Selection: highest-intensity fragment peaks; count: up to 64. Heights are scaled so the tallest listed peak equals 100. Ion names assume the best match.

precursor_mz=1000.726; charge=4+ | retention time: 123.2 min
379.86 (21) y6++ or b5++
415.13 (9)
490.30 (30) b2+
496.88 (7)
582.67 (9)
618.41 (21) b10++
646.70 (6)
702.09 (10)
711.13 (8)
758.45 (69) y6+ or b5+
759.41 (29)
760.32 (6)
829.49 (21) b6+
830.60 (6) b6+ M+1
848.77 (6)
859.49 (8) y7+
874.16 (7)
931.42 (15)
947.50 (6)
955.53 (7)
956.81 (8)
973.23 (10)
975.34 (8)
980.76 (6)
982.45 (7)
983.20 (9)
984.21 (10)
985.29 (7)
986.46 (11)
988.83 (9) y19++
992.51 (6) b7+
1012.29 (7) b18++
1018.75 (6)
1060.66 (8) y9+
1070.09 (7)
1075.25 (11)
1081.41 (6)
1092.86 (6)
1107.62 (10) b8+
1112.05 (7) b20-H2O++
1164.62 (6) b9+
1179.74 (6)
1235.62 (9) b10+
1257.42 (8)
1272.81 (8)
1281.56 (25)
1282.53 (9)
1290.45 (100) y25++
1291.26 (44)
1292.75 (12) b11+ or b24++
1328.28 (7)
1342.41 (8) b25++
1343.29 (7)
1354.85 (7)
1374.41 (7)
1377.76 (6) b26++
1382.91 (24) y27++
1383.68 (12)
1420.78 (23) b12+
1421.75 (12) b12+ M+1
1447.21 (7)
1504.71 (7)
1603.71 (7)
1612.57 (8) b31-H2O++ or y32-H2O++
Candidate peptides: {"[+304.2071]-GQPGNAYDGAGQPSAAYLSMSQGAVANANSTPPPYER via the M+1 peak": "50%", "[+304.2071]-GQPGNAYDGAGQPSAAYLSMSQGAVAN[+0.9840]ANSTPPPYER": "20%", "[+304.2071]-GQPGNAYDGAGQPSAAYLSMSQ[+0.9840]GAVANANSTPPPYER": "10%", "[+304.2071]-GQPGNAYDGAGQPSAAYLSMSQGAVANAN[+0.9840]STPPPYER": "5%"}
Precursor neutral mass: 3998.875 Da (M+1 peak)

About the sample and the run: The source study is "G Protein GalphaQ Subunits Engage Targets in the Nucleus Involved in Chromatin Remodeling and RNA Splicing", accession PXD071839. Sample species: Homo sapiens. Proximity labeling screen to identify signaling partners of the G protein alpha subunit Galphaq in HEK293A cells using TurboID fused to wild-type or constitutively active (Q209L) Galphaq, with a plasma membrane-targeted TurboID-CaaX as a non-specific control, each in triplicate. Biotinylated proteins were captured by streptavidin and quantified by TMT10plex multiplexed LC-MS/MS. Conditions of this sample: strain: HEK293A; material: cells; extract: streptavidin pulldown of biotinylated proteins; multiplexed conditions: Galphaq(Q209L)-TurboID, Galphaq(wild type)-TurboID, TurboID-CaaX control. The proteins were cleaved with trypsin. The instrument in this experiment was Orbitrap Fusion; ions were fragmented by CID. The fragment scans are low resolution (about ±0.5 m/z).